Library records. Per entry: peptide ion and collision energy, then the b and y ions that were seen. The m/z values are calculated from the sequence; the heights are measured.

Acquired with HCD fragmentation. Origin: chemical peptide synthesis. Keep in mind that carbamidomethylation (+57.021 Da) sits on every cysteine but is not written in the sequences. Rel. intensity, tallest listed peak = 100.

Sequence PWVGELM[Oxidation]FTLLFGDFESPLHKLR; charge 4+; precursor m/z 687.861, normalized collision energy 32
175.119 [7] y1 / 185.124 [3] y4+++ / 284.139 [22] b2 / 288.203 [11] y2 / 382.250 [3] y6++ / 383.208 [9] b3 / 416.298 [12] y3 / 425.767 [16] y7++ /
482.589 [3] y12+++ / 490.288 [6] y8++ / 553.357 [11] y4 / 563.822 [20] y9++ / 569.272 [21] b5 / 621.336 [12] y10++ / 649.846 [65] y11++ / 682.356 [34] b6 /
723.380 [100] y12++ / 763.494 [30] y6 / 779.922 [63] y13++ / 829.391 [25] b7 / 836.464 [34] y14++ / 850.526 [27] y7 / 886.988 [10] y15++ / 960.523 [10] y16++ /
976.460 [6] b8 / 979.568 [13] y8 / 1077.507 [10] b9 / 1126.637 [5] y9 / 1190.591 [8] b10 / 1241.664 [4] y10 / 1298.685 [10] y11 / 1445.754 [8] y12

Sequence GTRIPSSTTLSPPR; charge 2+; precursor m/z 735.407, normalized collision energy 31
175.119 [47] y1 / 315.178 [39] b3 / 369.224 [22] y3 / 428.262 [8] b4 / 945.500 [7] y9 / 1042.553 [100] y10 / 1101.590 [27] b11 / 1155.637 [29] y11

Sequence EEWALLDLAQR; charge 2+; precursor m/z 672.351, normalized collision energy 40
175.119 [100] y1 / 259.092 [36] b2 / 303.178 [10] y2 / 358.208 [4] y6++ / 374.215 [21] y3 / 445.172 [11] b3 / 487.299 [82] y4 / 516.209 [12] b4 /
602.326 [60] y5 / 715.410 [70] y6 / 828.494 [65] y7 / 899.531 [55] y8 / 1085.610 [18] y9

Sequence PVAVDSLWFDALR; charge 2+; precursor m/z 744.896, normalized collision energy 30
175.119 [10] y1 / 197.128 [80] b2 / 268.166 [100] b3 / 288.203 [3] y2 / 359.240 [25] y3 / 367.234 [21] b4 / 474.267 [9] y4 / 482.261 [17] b5 /
569.293 [5] b6 / 611.317 [1] y10++ / 621.336 [22] y5 / 646.835 [1] y11++ / 682.377 [3] b7 / 807.415 [46] y6 / 868.456 [2] b8 / 920.499 [16] y7 /
1007.531 [36] y8 / 1015.525 [1] b9 / 1122.558 [70] y9 / 1130.552 [1] b10 / 1221.626 [36] y10 / 1292.663 [90] y11 / 1391.732 [12] y12

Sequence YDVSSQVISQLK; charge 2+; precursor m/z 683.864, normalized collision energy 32
147.113 [10] y1 / 260.197 [11] y2 / 279.098 [100] b2 / 378.166 [14] b3 / 388.255 [9] y3 / 465.198 [6] b4 / 475.287 [54] y4 / 588.372 [37] y5 /
680.289 [4] b6 / 687.440 [28] y6 / 779.357 [2] b7 / 815.499 [16] y7 / 902.531 [39] y8 / 989.563 [81] y9 / 1088.631 [27] y10 / 1203.658 [13] y11

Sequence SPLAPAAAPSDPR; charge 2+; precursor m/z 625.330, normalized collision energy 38
175.119 [7] y1 / 185.092 [9] b2 / 272.172 [100] y2 / 298.176 [19] b3 / 369.213 [9] b4 / 387.199 [1] y3 / 441.227 [1] y9++ / 537.303 [1] b6 /
571.283 [3] y5 / 608.340 [1] b7 / 642.321 [2] y6 / 679.377 [1] b8 / 713.358 [2] y7 / 784.395 [2] y8 / 881.448 [14] y9 / 952.485 [2] y10 /
1065.569 [1] y11

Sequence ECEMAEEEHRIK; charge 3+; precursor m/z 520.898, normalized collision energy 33
147.113 [15] y1 / 260.197 [9] y2 / 277.182 [5] y4++ / 290.081 [14] b2 / 341.703 [4] y5++ / 406.225 [14] y6++ / 416.298 [22] y3 / 419.123 [1] b3 /
470.746 [28] y7++ / 506.265 [100] y8++ / 553.357 [44] y4 / 571.785 [77] y9++ / 636.306 [62] y10++ / 682.399 [26] y5 / 716.321 [10] y11++ / 811.442 [31] y6 /
940.485 [23] y7 / 1011.522 [25] y8 / 1142.562 [2] y9

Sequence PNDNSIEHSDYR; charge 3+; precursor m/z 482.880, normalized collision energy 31
175.119 [10] y1 / 212.103 [13] b2 / 327.130 [7] b3 / 338.182 [100] y2 / 403.675 [5] y6++ / 441.173 [4] b4 / 453.209 [7] y3 / 454.199 [7] b8++ /
460.217 [6] y7++ / 497.715 [1] b9++ / 503.733 [8] y8++ / 528.205 [11] b5 / 540.241 [30] y4 / 555.228 [13] b10++ / 560.755 [11] y9++ / 618.268 [21] y10++ /
641.289 [3] b6 / 675.289 [42] y11++ / 677.300 [30] y5 / 770.332 [3] b7 / 806.343 [24] y6 / 919.427 [6] y7 / 1006.459 [4] y8 / 1120.502 [2] y9

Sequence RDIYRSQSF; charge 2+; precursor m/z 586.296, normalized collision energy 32
166.086 [53] y1 / 253.118 [58] y2 / 272.135 [67] b2 / 352.696 [50] b5++ / 385.219 [20] b3 / 396.212 [23] b6++ / 460.241 [24] b7++ / 503.757 [46] b8++ /
548.283 [36] b4 / 787.373 [23] y6 / 900.457 [100] y7 / 1015.484 [56] y8

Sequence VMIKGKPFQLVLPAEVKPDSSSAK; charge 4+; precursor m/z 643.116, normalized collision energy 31
147.113 [12] y1 / 218.150 [4] y2 / 231.116 [42] b2 / 305.182 [2] y3 / 344.200 [6] b3 / 346.167 [10] y7++ / 392.214 [1] y4 / 405.879 [3] y12+++ /
410.214 [12] y8++ / 459.748 [10] y9++ / 472.295 [2] b4 / 479.246 [12] y5 / 515.299 [1] b9++ / 524.269 [2] y10++ / 529.317 [1] b5 / 559.788 [2] y11++ /
571.841 [8] b10++ / 594.273 [4] y6 / 608.314 [57] y12++ / 621.376 [11] b11++ / 638.351 [5] y18+++ / 657.412 [3] b6 / 664.856 [20] y13++ / 677.918 [17] b12++ /
681.049 [1] y19+++ / 691.326 [100] y7 / 697.739 [1] b19+++ / 700.056 [9] y20+++ / 714.391 [10] y14++ / 726.444 [1] b13++ / 742.755 [20] y21+++ / 754.464 [1] b7 /
761.963 [5] b14++ / 770.933 [12] y15++ / 780.449 [18] y22+++ / 808.450 [3] b23+++ / 819.421 [13] y8 / 824.129 [3] y23+++ / 826.484 [15] b15++ / 834.962 [3] y16++ /
876.018 [5] b16++ / 908.496 [2] y17++ / 918.489 [5] y9 / 957.023 [5] y18++ / 1047.532 [2] y10 / 1049.581 [2] y20++ / 1118.569 [3] y11 / 1142.675 [1] b10 /
1215.622 [13] y12 / 1241.744 [3] b11 / 1354.828 [7] b12

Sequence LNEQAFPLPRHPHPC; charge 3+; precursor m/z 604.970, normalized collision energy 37
179.048 [26] y1 / 228.134 [21] b2 / 276.101 [100] y2 / 357.177 [7] b3 / 413.160 [3] y3 / 450.716 [6] y7++ / 510.213 [5] y4 / 555.785 [18] y9++ /
629.319 [6] y10++ / 664.838 [5] y11++ / 793.388 [3] y13++ / 900.426 [23] y7 / 1013.510 [5] y8 / 1110.562 [32] y9 / 1257.631 [3] y10

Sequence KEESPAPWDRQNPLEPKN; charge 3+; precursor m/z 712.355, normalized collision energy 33
133.061 [100] y1 / 244.129 [32] y4++ / 261.156 [23] y2 / 358.208 [78] y3 / 387.187 [16] b3 / 474.219 [17] b4 / 600.335 [13] y5 / 642.309 [15] b6 /
719.839 [46] b12++ / 747.378 [14] y12++ / 768.365 [12] b13++ / 811.431 [31] y7 / 824.908 [13] b14++ / 831.423 [22] y14++ / 874.939 [16] y15++ / 889.429 [53] b15++ /
939.461 [17] y16++